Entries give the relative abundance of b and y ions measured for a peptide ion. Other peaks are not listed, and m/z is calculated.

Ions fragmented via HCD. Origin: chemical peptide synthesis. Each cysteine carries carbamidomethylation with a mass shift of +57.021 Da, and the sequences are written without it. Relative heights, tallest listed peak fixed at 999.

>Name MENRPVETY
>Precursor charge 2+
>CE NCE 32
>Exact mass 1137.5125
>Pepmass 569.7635
MZ	Abundance	Annotation
182.081	729	y1
261.090	140	b2
266.121	40	b4^2
283.129	460	y2
314.647	30	b5^2
364.181	30	b6^2
412.171	10	y3
428.703	70	b7^2
479.227	40	b8^2
531.234	240	b4
608.293	30	y5
628.287	30	b5
727.356	320	b6
764.394	50	y6
856.398	999	b7
878.437	440	y7
957.446	260	b8
1007.479	280	y8
//

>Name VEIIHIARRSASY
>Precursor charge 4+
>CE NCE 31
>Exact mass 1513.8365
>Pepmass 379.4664
MZ	Abundance	Annotation
229.118	50	b2
354.193	569	y9^3
370.196	20	y6^2
391.888	110	y10^3
405.714	260	y7^2
429.582	30	y11^3
462.257	629	y8^2
472.597	20	y12^3
530.786	999	y9^2
583.283	40	y5
587.328	609	y10^2
643.870	40	y11^2
//

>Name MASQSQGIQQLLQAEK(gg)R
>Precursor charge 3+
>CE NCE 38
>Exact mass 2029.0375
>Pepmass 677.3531
MZ	Abundance	Annotation
175.119	460	y1
203.085	260	b2
290.117	80	b3
417.257	360	y2
546.299	190	y3
617.337	739	y4
690.288	150	b7
745.395	969	y5
858.479	999	y6
971.563	450	y7
1099.622	310	y8
1227.680	190	y9
//

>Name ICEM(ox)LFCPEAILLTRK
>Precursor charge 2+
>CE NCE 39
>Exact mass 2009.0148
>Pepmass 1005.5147
MZ	Abundance	Annotation
147.113	130	y1
274.122	400	b2
403.165	370	b3
404.262	140	y3
517.346	180	y4
550.200	310	b4
630.430	220	y5
743.514	140	y6
814.551	210	y7
1040.646	999	y9
1200.677	719	y10
1347.745	579	y11
1460.829	170	y12
//

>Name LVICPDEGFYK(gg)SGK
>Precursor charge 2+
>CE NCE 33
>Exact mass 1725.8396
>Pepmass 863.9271
MZ	Abundance	Annotation
147.113	50	y1
204.134	60	y2
213.160	669	b2
291.166	140	y3
326.244	190	b3
486.274	30	b4
533.304	270	y4
621.293	240	y10^2
696.367	220	y5
701.309	170	y11^2
843.436	70	y6
900.457	280	y7
1029.500	230	y8
1144.527	140	y9
1241.580	999	y10
1401.610	180	y11
1514.694	60	y12
//

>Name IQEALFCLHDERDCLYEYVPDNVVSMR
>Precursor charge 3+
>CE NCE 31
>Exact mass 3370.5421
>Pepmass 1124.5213
MZ	Abundance	Annotation
175.119	60	y1
242.150	330	b2
371.193	200	b3
393.191	50	y3
442.230	220	b4
459.229	90	y8^2
492.260	40	y4
555.314	70	b5
702.382	40	b6
705.371	300	y6
814.380	20	b13^2
820.398	20	y7
862.413	20	b7
894.396	60	b14^2
917.451	999	y8
950.938	70	b15^2
975.497	10	b8
1008.469	60	y16^2
1016.519	190	y9
1032.469	110	b16^2
1072.991	230	y17^2
1096.991	190	b17^2
1112.556	20	b9
1130.504	100	y18^2
1178.522	120	b18^2
1199.034	160	y19^2
1227.583	50	b10
1228.057	110	b19^2
1255.576	100	y20^2
1308.625	100	y11
1335.591	120	y21^2
1409.125	190	y22^2
1465.667	60	y23^2
1471.689	80	y12
1501.186	60	y24^2
1565.707	70	y25^2
//

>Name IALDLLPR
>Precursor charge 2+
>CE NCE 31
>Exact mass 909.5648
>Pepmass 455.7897
MZ	Abundance	Annotation
175.119	80	y1
185.128	529	b2
272.172	160	y2
298.213	50	b3
363.729	80	y6^2
385.256	170	y3
399.248	10	y7^2
413.239	90	b4
498.340	400	y4
526.324	40	b5
613.367	629	y5
726.451	999	y6
797.488	589	y7
//

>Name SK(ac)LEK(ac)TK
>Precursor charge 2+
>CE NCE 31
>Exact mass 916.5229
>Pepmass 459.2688
MZ	Abundance	Annotation
147.113	190	y1
248.160	160	y2
258.145	100	b2
371.229	100	b3
418.266	240	y3
500.271	40	b4
547.309	609	y4
660.393	999	y5
670.377	50	b5
771.425	20	b6
//

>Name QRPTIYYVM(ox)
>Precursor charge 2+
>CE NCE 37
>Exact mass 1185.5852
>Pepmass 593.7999
MZ	Abundance	Annotation
166.053	999	y1
265.122	390	y2
285.167	150	b2
380.211	20	b6^2
428.185	20	y3
483.267	50	b4
596.352	280	b5
759.415	639	b6
922.478	480	b7
1021.547	80	b8
//

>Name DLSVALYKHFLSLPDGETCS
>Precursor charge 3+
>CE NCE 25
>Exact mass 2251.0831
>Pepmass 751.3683
MZ	Abundance	Annotation
106.050	180	y1
229.118	230	b2
266.081	999	y2
316.150	130	b3
367.128	370	y3
415.219	60	b4
486.256	140	b5
514.282	30	b9^2
553.192	20	y5
587.816	50	b10^2
599.340	80	b6
644.358	90	b11^2
687.874	90	b12^2
744.417	290	b13^2
762.403	30	b7
765.272	210	y7
792.943	30	b14^2
850.456	260	b15^2
878.967	170	b16^2
883.925	20	y15^2
890.498	10	b8
919.443	70	y16^2
943.488	809	b17^2
965.388	10	y9
968.977	40	y17^2
994.012	589	b18^2
1012.493	200	y18^2
1027.557	10	b9
1074.027	90	b19^2
1174.625	10	b10
1287.710	30	b11
//

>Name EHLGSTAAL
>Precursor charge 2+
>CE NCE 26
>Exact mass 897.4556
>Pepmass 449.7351
MZ	Abundance	Annotation
132.102	999	y1
203.139	619	y2
267.109	100	b2
274.176	20	y3
313.151	10	b6^2
348.669	100	b7^2
380.193	110	b3
384.188	40	b8^2
437.214	50	b4
524.246	60	b5
625.294	170	b6
696.331	959	b7
767.368	969	b8
//

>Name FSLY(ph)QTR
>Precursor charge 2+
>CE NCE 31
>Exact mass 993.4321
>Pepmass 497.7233
MZ	Abundance	Annotation
175.119	120	y1
235.108	230	b2
276.167	120	y2
380.673	370	y5^2
404.225	180	y3
424.189	190	y6^2
591.221	20	b4
647.255	959	y4
760.339	959	y5
847.371	999	y6
//

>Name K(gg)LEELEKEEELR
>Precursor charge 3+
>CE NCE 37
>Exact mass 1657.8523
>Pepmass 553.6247
MZ	Abundance	Annotation
175.119	460	y1
288.203	500	y2
356.229	70	b2
402.217	170	y6^2
417.246	170	y3
466.738	30	y7^2
485.272	70	b3
523.280	150	y8^2
546.288	549	y4
557.293	70	b8^2
587.801	150	y9^2
614.314	70	b4
652.322	440	y10^2
675.331	999	y5
708.864	390	y11^2
727.398	110	b5
803.426	519	y6
856.441	150	b6
932.468	380	y7
1045.552	190	y8
1174.595	110	y9
1303.638	90	y10
//

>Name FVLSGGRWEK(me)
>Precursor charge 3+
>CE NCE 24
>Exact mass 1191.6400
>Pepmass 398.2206
MZ	Abundance	Annotation
161.128	30	y1
247.144	60	b2
373.701	20	y6^2
417.217	150	y7^2
473.759	999	y8^2
523.293	170	y9^2
746.394	20	y6
833.426	30	y7
//